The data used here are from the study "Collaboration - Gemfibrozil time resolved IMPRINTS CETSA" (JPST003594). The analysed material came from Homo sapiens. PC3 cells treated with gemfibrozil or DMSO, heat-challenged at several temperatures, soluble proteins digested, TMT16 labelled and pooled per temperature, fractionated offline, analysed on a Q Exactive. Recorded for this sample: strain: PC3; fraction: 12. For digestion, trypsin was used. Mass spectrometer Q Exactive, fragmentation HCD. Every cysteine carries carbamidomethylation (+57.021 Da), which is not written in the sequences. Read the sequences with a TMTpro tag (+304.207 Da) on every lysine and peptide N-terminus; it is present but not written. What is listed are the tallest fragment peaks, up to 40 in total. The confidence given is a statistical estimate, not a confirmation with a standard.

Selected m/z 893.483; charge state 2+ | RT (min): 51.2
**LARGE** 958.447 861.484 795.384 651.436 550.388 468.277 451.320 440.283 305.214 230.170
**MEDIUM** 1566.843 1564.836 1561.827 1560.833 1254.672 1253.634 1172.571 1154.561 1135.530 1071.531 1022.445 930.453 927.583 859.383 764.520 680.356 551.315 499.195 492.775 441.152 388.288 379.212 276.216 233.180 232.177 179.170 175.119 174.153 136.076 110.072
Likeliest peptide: YM[Oxidation]EDYLTVK (0.99)
Mods: oxidation on M2; Calculated monoisotopic mass: 1784.9516 Da; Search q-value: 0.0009; Protein match: Protein arginine N-methyltransferase 1 (PRMT1, Q99873); Cleavage: one end was not made by the enzyme
Peak labels:
ion	m/z
imm(Y)	136.076
intact tag	305.214
a1	440.283
y1	451.320
b1	468.277
y2	550.388
b2-64	551.315
y3	651.436
b3-64	680.356
y4	764.520
b4-64	795.384
b4	859.383
parent-64^2	861.484
y5	927.583
b5-64	958.447
b5	1022.445
b6-64	1071.531
b6	1135.530